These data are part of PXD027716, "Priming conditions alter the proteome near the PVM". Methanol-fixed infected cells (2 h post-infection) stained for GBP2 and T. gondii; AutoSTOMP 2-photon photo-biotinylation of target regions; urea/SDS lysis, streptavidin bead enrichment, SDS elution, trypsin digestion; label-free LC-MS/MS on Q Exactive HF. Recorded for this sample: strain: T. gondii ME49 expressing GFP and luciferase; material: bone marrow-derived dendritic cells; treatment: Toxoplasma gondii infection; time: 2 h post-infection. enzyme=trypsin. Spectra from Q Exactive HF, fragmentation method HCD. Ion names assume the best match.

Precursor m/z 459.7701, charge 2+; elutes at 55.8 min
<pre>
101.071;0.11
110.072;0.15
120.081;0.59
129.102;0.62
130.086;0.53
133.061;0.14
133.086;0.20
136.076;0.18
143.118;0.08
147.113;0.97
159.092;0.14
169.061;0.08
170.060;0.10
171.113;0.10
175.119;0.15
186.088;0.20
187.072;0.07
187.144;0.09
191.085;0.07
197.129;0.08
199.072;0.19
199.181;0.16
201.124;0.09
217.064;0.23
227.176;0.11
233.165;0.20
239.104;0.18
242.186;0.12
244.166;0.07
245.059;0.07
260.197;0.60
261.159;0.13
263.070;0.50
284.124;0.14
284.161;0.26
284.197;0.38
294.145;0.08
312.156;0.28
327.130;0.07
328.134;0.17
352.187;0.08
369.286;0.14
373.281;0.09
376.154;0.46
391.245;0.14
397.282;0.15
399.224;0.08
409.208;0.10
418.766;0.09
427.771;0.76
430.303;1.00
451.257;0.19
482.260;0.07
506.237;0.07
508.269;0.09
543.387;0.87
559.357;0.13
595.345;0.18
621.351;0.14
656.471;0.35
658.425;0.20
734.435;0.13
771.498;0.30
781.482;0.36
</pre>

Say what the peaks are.
147.113: y1+, 260.197: y2+, 373.281: y3+, 430.303: y4+, 543.387: y5+, 656.471: y6+, 771.498: y7+, 263.070: b2+, 376.154: b3+, 129.102: y1-H2O+, 130.086: y1-NH3+, 242.186: y2-H2O+, 199.072: b2-CH4SO+, 245.059: b2-H2O+, 312.156: b3-CH4SO+, 482.260: b5-CH4SO+, 595.345: b6-CH4SO+, 427.771: precursor-CH4SO++, 451.257: precursor-NH3++, 284.197: LIG internal, 397.282: LIGL internal, 399.224: DLIG internal

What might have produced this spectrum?
  M(ox)DLIGLLK [0.99]

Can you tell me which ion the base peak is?
m/z 430.303 is identified as y4+, representing the last 4 residues (GLLK), charge 1+.